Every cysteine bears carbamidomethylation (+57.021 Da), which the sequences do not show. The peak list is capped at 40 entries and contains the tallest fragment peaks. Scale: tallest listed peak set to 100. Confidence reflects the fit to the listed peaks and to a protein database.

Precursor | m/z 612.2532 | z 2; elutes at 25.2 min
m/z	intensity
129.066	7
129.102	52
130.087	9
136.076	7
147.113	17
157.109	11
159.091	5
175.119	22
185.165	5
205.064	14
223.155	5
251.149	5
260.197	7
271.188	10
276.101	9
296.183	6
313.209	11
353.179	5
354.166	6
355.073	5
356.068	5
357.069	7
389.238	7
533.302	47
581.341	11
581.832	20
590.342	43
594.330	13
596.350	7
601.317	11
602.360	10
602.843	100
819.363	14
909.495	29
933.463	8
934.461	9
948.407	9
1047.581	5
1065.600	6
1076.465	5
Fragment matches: 147.113 y1 | 819.363 y7 | 948.407 y8 | 1076.465 y10 | 205.064 b2 | 276.101 b3 | 129.102 y1-H2O | 130.087 y1-NH3 | 159.091 immonium W
Best match: M(ox)GAEGDAENWK (strong, 90%)
Modifications: oxidation on M1; Share of listed intensity explained: 23%; Protein: L-lactate dehydrogenase (ldha, A0A8C4EFY2); Protein's organism: Dicentrarchus labrax; Residues whose order the peaks leave open: G5-W10

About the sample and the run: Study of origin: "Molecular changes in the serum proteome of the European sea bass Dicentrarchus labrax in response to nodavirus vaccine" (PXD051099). Sample source (organism): Dicentrarchus labrax. Conditions of this sample: material: blood serum. The peptides come from proteins digested with trypsin. The instrument in this experiment was Orbitrap Exploris 480.